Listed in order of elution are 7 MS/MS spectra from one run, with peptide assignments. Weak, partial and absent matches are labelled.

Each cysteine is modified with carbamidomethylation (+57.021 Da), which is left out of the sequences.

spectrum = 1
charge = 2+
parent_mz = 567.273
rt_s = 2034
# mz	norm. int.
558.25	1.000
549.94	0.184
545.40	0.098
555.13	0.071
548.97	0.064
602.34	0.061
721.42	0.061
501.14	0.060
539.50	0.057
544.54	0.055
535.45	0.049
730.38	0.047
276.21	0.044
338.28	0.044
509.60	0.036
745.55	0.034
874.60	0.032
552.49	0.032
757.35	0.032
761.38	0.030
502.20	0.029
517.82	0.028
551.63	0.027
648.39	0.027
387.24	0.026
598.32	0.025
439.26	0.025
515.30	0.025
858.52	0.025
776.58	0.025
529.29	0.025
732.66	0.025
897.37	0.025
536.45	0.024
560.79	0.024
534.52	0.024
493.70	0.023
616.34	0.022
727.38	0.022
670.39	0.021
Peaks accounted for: {"558.25": "p-H2O++", "602.34": "y4", "501.14": "y3", "730.38": "y5", "338.28": "y2", "387.24": "b3-NH3", "515.30": "b4-NH3", "616.34": "b5-NH3"}
Call: QQFQTYYR
P(correct): 0.90
Cleavages seen: 4 of 7

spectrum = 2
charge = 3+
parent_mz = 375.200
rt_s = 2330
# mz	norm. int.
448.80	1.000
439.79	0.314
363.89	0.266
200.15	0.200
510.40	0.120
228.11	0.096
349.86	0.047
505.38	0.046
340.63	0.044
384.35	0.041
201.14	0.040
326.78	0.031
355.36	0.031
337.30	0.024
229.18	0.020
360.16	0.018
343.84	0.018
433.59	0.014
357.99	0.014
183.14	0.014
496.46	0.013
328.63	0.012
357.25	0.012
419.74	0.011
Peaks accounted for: no ion series assigned
Call: unknown

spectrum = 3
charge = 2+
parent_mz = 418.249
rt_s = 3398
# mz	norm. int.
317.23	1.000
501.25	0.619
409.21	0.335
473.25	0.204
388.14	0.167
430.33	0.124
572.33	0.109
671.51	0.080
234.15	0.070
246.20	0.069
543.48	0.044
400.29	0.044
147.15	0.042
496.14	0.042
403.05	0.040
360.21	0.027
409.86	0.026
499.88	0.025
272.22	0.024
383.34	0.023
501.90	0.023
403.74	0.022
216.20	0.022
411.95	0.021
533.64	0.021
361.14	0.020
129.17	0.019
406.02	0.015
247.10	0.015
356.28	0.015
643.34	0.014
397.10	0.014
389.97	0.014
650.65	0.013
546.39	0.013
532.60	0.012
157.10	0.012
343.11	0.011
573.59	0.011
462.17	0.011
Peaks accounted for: {"317.23": "y3", "501.25": "b4-H2O", "409.21": "p-H2O++", "388.14": "b3-H2O", "430.33": "y4", "572.33": "b5-H2O", "671.51": "b6-H2O", "246.20": "y2", "543.48": "y5", "147.15": "y1", "272.22": "y5++"}
Call: EYLIAVK
P(correct): 0.90
Cleavages seen: 5 of 6

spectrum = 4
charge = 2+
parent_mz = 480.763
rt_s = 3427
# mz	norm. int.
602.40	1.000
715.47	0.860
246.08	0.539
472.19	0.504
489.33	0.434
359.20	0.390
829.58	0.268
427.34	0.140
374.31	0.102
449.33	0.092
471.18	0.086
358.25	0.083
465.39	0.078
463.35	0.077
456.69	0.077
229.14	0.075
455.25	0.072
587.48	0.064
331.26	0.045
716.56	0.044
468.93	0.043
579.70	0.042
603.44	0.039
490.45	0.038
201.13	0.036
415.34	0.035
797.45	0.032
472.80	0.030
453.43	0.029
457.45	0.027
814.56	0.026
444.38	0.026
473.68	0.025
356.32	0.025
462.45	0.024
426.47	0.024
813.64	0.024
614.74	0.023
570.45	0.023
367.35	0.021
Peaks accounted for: {"602.40": "y5", "715.47": "y6", "246.08": "b2 or y2", "489.33": "y4", "359.20": "b3", "829.58": "y7", "374.31": "y3", "358.25": "y6++", "455.25": "b4-NH3", "587.48": "b5", "331.26": "a3", "716.56": "y6 isotope", "603.44": "y5 isotope", "490.45": "y4 isotope", "415.34": "y7++", "797.45": "b7-NH3", "814.56": "b7", "356.32": "y3-H2O", "570.45": "b5-NH3"}
Call: MNIIDQVK
P(correct): 0.90
Cleavages seen: 6 of 7

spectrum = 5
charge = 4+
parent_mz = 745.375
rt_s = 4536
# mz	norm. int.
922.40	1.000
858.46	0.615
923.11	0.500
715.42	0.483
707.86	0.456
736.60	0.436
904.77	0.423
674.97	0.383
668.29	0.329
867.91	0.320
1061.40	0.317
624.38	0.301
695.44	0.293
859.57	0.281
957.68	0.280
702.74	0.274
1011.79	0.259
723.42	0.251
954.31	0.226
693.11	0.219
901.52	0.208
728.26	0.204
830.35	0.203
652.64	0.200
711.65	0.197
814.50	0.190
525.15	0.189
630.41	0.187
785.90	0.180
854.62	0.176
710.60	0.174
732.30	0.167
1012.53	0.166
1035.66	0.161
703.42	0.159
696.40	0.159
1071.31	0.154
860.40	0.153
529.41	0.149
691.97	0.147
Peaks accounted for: {"922.40": "y24+++", "858.46": "y8", "707.86": "b18+++", "674.97": "b17+++", "867.91": "y23+++", "1061.40": "b18++", "624.38": "y6", "695.44": "y7", "859.57": "y8 isotope", "957.68": "y9", "1011.79": "b17++", "525.15": "y5", "732.30": "y20+++", "696.40": "y7 isotope"}
Call: TLYDYEKPPKSEKDPMVVYAVSAGYK
P(correct): 0.90
Cleavages seen: 8 of 25

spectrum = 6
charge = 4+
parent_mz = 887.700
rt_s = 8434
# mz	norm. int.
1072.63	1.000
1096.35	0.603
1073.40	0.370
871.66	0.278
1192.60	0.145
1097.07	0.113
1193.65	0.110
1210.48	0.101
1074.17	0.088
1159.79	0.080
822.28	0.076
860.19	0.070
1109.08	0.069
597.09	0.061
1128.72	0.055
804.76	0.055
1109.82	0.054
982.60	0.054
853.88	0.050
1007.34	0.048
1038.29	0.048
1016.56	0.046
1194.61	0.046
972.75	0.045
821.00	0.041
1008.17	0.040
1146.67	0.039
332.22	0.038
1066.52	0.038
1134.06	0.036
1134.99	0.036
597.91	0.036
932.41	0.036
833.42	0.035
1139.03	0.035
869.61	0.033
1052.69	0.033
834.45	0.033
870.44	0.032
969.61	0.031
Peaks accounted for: {"1097.07": "b29+++ or y9", "1210.48": "y21++", "1159.79": "y20++", "1109.08": "y19++", "1016.56": "b9", "972.75": "y16++"}
Call: SKDNVEEVDITTASDYIITEEVISHLKEELK
P(correct): 0.90
Cleavages seen: 5 of 30

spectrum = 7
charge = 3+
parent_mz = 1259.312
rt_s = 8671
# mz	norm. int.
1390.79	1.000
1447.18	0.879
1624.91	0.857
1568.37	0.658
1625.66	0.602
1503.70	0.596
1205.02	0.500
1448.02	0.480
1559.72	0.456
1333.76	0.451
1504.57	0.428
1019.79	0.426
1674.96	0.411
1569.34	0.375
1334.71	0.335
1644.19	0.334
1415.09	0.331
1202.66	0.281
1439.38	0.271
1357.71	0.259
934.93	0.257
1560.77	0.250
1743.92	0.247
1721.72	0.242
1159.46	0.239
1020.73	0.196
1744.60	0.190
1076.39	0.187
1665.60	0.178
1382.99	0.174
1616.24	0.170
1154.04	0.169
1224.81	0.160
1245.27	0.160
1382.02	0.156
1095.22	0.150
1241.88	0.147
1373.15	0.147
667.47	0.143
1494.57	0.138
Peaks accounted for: {"1447.18": "y28++", "1503.70": "y29++", "1205.02": "y24++", "1333.76": "y12", "1019.79": "y20++", "1334.71": "y12 isotope", "1202.66": "y11-H2O", "1076.39": "y21++", "667.47": "y12++"}
Call: TAEQVLEILNKESGLLGLSGTSSDLRDLSEEAESGK
P(correct): 0.60

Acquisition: Taxonomy: Staphylococcus aureus subsp. aureus str. Newman. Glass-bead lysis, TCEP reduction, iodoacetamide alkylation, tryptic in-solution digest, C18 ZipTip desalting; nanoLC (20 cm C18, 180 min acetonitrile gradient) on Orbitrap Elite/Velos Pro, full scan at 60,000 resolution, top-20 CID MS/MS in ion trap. Recorded for this sample: strain: Newman; material: cells; medium: chemically defined medium without methionine; treatment: methionine addition after methionine deprivation; dose: 10 mM methionine; time: 240 min after methionine addition; method: Orbitrap Elite, label-free. The proteins were cleaved with trypsin. Peptides were fragmented with CID. MS2 resolution: low (0.5 m/z tolerance).